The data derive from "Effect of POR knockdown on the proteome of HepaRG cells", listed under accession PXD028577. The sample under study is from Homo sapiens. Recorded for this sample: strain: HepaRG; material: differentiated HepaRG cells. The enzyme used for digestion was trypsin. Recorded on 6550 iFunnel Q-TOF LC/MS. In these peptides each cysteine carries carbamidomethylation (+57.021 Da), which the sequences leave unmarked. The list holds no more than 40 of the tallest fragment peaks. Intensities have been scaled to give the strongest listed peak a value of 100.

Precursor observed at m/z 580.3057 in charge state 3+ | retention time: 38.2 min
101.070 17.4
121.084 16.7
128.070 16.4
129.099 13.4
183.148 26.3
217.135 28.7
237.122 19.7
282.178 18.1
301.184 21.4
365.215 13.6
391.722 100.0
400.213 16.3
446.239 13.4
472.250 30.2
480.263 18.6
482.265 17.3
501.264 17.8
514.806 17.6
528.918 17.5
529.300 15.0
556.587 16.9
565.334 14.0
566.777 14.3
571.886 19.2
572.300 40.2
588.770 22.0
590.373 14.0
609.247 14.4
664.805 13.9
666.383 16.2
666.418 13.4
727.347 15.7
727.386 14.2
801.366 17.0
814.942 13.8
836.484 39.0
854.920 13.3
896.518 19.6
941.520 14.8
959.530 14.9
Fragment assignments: {"y_3 +FAK": 365.215, "y_5 +SL": 565.334, "y_6 +T": 666.383, "y_8 +AV": 836.484, "a_2": 217.135}
Likeliest peptide: MLSAEEK[+43.0058]AAVTSLFAK [speculative, 25%] / [+43.0058]-MLSAEEKAAVTSLFAK [speculative, 15%]
The peaks do not settle the modification site.